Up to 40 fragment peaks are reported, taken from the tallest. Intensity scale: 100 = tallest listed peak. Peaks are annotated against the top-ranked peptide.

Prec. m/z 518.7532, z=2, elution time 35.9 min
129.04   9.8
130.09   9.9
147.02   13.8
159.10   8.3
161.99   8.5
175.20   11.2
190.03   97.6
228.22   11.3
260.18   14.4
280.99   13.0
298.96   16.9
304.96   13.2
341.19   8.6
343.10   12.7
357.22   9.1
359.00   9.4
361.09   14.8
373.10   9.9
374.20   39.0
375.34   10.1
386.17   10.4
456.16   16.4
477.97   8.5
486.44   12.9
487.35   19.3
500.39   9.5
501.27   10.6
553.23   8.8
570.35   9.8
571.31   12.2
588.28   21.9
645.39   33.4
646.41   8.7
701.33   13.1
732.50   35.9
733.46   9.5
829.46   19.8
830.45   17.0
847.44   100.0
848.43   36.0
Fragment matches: 847.44 -> y8, 190.03 -> b1, 374.20 -> y3, 848.43 -> y8 iso1, 732.50 -> y7, 645.39 -> y6, 588.28 -> y5, 829.46 -> y8-18, 487.35 -> y4, 260.18 -> y2, 147.02 -> y1, 304.96 -> b2, 571.31 -> y5-17, 375.34 -> y3 iso1, 130.09 -> y1-17, 129.04 -> y1-18, 570.35 -> y5-18, 733.46 -> y7 iso1, 357.22 -> y3-17, 646.41 -> y6 iso1, 161.99 -> a1
Rank 1: [Acetyl]-M[Oxidation]DSGTINIK [0.99]
PTMs: acetylation on the N-terminus and oxidation on M1 | Calculated monoisotopic mass: 1035.4907 Da | Error: +1.1 ppm | Share of listed intensity explained: 70% | Cleavages seen: 8 of 8 | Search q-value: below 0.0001 | Precursor neutral mass: 1035.492 Da | Order taken from the database: none

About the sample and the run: The sample material stems from Arabidopsis thaliana. Recorded for this sample: treatment: CLE45 peptide; material: roots; dose: 20 nM; time: 3 h treatment; extract: anti-GFP immunoprecipitate, gel lane 15-250 kDa. The enzyme used for digestion was trypsin. Spectra were acquired on Orbitrap Fusion. Fragment tolerance: 0.5 m/z.